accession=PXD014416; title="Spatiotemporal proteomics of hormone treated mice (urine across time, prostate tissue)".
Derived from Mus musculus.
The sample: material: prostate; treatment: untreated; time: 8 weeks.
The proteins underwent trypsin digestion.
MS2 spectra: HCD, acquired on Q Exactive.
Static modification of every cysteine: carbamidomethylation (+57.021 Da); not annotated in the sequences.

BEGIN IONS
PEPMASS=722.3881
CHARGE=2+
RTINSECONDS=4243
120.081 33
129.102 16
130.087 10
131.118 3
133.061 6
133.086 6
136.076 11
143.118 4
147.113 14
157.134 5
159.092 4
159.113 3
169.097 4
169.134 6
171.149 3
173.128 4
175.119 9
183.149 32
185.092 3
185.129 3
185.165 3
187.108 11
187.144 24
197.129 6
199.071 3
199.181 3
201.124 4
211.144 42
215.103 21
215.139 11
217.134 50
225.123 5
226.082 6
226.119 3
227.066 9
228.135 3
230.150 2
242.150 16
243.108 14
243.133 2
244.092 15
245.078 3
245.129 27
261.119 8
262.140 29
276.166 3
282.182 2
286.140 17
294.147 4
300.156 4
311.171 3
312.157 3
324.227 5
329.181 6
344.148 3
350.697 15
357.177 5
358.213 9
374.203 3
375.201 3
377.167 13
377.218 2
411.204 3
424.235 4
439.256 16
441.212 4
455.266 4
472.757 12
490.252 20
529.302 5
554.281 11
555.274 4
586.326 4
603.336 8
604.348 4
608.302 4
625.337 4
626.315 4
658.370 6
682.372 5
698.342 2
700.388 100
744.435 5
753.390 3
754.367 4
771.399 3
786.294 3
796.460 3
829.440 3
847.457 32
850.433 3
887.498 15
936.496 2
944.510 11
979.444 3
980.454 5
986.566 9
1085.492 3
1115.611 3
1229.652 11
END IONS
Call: TLNNSLQISVLQN
ID confidence: 0.70
Peaks accounted for:
187.144	a2
244.092	y2-NH3
243.108	y2-H2O
215.139	b2
1229.652	y11
261.119	y2
329.181	b3
197.129	b2-H2O
133.061	y1
357.177	y3-NH3
625.337	b6-H2O
626.315	b6-NH3
754.367	b7-NH3
1115.611	y10
311.171	b3-H2O
312.157	b3-NH3
771.399	b7
753.390	b7-H2O
374.203	y3